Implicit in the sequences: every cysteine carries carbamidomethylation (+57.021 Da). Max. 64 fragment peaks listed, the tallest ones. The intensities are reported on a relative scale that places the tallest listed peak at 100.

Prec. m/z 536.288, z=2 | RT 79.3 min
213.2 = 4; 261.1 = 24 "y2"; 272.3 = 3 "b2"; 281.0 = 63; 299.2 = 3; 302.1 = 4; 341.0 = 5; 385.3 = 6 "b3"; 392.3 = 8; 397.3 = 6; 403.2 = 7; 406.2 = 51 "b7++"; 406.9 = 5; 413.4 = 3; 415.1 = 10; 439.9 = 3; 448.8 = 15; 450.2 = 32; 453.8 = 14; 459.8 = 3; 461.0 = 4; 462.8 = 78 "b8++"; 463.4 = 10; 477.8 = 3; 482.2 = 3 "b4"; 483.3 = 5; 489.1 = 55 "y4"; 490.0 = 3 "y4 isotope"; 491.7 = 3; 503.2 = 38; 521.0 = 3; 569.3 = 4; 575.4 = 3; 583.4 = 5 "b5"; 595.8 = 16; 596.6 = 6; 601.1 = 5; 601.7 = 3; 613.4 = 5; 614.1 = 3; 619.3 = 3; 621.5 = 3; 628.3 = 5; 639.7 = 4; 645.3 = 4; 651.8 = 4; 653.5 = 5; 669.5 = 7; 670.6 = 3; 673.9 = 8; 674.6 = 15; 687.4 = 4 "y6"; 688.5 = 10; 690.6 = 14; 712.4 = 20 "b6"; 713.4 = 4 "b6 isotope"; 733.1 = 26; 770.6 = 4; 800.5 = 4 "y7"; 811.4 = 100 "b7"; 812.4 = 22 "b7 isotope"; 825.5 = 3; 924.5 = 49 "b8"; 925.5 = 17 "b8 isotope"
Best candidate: DRLPTEVLE 0.99
Theoretical neutral mass: 1070.5608 Da
Matched intensity: 52%
Protein's organism: Schizosaccharomyces pombe
Residues the ladder does not order: D1-R2

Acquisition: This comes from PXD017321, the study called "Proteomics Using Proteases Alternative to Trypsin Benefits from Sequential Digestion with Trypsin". Organism of origin: Schizosaccharomyces pombe OY26. Peptides were fragmented with CID and the spectra were recorded on LTQ Orbitrap Elite. Fragment m/z values are accurate only to about 0.5.